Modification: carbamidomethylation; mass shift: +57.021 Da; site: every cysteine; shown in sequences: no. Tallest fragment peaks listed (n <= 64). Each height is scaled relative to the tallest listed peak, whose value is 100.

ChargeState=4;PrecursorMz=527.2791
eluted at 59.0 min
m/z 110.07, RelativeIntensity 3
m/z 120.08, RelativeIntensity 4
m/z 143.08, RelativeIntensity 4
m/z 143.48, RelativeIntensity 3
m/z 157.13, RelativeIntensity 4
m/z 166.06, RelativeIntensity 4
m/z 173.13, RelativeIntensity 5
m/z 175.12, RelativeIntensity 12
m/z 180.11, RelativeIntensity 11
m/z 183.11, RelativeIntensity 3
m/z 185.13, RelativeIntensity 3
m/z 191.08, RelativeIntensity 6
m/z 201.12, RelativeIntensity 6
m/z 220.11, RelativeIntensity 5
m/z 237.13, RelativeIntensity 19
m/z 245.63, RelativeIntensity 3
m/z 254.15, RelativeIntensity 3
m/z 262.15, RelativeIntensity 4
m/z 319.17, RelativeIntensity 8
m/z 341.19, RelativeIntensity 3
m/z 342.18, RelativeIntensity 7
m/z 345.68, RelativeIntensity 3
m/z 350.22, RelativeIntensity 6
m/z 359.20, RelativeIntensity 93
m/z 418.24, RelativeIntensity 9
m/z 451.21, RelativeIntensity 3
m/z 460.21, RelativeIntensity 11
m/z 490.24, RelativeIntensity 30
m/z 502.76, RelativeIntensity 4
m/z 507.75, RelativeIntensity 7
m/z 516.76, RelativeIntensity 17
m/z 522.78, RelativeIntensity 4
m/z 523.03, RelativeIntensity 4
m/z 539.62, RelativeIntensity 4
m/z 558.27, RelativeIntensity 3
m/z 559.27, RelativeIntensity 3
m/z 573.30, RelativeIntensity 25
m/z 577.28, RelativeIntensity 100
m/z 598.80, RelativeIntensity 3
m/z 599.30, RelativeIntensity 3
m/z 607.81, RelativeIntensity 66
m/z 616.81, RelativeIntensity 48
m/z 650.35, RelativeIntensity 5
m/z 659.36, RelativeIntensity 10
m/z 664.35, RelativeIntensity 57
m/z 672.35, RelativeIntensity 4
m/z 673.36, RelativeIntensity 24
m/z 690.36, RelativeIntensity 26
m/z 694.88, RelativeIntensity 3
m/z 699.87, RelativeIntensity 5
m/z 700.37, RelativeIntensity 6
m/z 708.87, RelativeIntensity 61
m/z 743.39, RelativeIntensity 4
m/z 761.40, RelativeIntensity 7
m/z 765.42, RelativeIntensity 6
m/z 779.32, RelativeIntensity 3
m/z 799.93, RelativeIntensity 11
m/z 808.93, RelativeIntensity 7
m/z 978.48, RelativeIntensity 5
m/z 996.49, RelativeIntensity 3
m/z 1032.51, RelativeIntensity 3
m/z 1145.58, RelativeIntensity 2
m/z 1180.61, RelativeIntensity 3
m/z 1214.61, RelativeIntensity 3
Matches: {"VHINGCHTLLSLALSMPSR": "99%"}
Modified residues: only the fixed ones; Theoretical neutral mass: 2105.0874 Da; Error: -0.0 ppm; Intensity explained: 89%; Backbone bonds with an ion: 13 of 18; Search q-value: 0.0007; Measured neutral mass: 2105.087 Da; Order not fixed by the main ion series: V1-H2, N4-T8
Annotation:
- 110.07: H immonium
- 157.13: internal LA-CO
- 173.13: internal LS-CO
- 175.12: y_1+
- 180.11: y_3++
- 183.11: internal LS-H2O
- 185.13: internal LA
- 201.12: internal LS
- 237.13: b_2+
- 245.63: y_4++
- 262.15: y_2+
- 341.19: y_3-H2O+
- 342.18: y_3-NH3+
- 345.68: y_6++
- 350.22: b_3+
- 359.20: y_3+
- 451.21: b_8-H2O++
- 460.21: b_8++
- 490.24: y_4+
- 507.75: b_9-H2O++
- 516.76: b_9++
- 522.78: precursor-H2O++++
- 523.03: precursor-NH3++++
- 539.62: b_15+++
- 559.27: y_5-H2O+
- 573.30: b_10++
- 577.28: y_5+
- 607.81: b_11-H2O++
- 616.81: b_11++
- 664.35: b_12-H2O++
- 672.35: y_6-H2O+
- 673.36: b_12++
- 690.36: y_6+
- 699.87: b_13-H2O++
- 700.37: b_13-H2O++ 13C
- 708.87: b_13++
- 743.39: y_7-H2O+
- 761.40: y_7+
- 765.42: b_14++
- 799.93: b_15-H2O++
- 808.93: b_15++
- 1032.51: b_9+
- 1145.58: b_10+
- 1214.61: b_11-H2O+

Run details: Sample from Caenorhabditis elegans. Conditions of this sample: treatment: BS3 cross-linking; dose: 0.5 mM BS3; extract: in-gel trypsin digest of cross-linked bands. Protein digestion was performed with trypsin. The instrument in this experiment was Orbitrap Ascend.